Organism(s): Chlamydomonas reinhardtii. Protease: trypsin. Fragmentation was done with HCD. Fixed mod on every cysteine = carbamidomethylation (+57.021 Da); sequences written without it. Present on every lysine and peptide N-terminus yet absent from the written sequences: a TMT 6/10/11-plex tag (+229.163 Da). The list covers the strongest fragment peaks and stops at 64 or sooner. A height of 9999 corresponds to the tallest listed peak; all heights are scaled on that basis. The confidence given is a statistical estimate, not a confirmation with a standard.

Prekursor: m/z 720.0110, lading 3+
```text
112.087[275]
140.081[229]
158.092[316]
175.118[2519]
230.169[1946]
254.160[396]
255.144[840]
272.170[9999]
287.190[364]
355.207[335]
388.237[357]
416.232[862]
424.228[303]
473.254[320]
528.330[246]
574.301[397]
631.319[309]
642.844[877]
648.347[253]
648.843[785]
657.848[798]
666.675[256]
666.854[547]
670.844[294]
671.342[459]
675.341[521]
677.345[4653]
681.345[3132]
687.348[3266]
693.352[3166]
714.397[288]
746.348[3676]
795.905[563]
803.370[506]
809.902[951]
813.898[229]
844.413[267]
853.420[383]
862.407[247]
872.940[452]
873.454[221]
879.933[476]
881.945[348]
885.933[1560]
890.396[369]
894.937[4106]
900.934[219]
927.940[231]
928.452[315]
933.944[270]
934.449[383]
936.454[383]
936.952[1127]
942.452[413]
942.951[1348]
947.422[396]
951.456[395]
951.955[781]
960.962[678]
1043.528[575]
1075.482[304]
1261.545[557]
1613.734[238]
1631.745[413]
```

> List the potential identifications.
GEGTGDGSGQGEKST(+79.97)PR - very high

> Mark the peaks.
112.09 (Imm-R-NH3), 158.09 (y1-NH3), 175.12 (y1), 230.17 (intact tag), 254.16 (y2-H2O), 255.14 (y2-NH3), 272.17 (y2), 287.19 (b1), 355.21 (y3-H3PO4), 388.24 (a2), 416.23 (b2), 473.25 (b3), 574.30 (b4), 631.32 (b5), 657.85 (y11-H3PO4^2), 687.35 (precursor-H3PO4^3), 746.35 (b6), 803.37 (b7), 809.90 (b13^2), 844.41 (b14-H2O^2), 853.42 (b14^2), 862.41 (a8), 890.40 (b8), 894.94 (b15-H3PO4^2), 947.42 (b9), 1075.48 (b10), 1261.55 (b12)